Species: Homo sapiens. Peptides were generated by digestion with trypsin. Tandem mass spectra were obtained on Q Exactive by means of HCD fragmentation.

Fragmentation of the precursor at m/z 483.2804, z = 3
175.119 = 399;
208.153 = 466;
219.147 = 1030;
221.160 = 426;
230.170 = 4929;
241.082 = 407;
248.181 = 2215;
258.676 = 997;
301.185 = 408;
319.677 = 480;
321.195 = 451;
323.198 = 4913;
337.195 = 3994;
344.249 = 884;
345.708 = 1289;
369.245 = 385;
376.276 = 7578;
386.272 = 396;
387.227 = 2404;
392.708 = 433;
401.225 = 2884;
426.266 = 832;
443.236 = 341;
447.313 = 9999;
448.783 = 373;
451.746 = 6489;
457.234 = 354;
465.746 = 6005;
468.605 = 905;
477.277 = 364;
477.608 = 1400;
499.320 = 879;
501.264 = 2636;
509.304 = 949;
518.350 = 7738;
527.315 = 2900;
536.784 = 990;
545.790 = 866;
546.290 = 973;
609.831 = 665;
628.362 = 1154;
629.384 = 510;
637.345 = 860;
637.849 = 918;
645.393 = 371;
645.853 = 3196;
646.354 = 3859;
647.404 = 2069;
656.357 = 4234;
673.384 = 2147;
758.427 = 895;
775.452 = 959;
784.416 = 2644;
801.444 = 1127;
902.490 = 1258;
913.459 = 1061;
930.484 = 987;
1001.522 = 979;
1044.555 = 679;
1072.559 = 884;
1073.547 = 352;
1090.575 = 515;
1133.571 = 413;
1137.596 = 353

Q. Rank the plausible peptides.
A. [TMT6plex]-RGTEQEAAK[TMT6plex] (0.99)

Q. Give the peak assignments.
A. 376.276: y1, 447.313: y2, 518.350: y3, 775.452: y5, 386.272: b1, 673.384: b4, 337.195: b4²⁺, 801.444: b5, 401.225: b5²⁺, 930.484: b6, 465.746: b6²⁺, 1001.522: b7, 501.264: b7²⁺, 1072.559: b8, 536.784: b8²⁺, 629.384: y4-H2O, 758.427: y5-NH3, 1044.555: y8-H2O, 426.266: b2-NH3, 527.315: b3-NH3, 656.357: b4-NH3, 784.416: b5-NH3, 392.708: b5-NH3²⁺, 913.459: b6-NH3, 457.234: b6-NH3²⁺, 645.393: a4, 902.490: a6, 477.277: precursor-H2O³⁺, 477.608: precursor-NH3³⁺, 230.170: tag ion

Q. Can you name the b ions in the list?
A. b1, b4, b5, b6, b7 and b8.

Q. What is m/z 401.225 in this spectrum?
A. The peak at m/z 401.225 is assigned to b5²⁺, which represents the first 5 residues (RGTEQ), charge 2+.

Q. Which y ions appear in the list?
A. y1, y2, y3 and y5.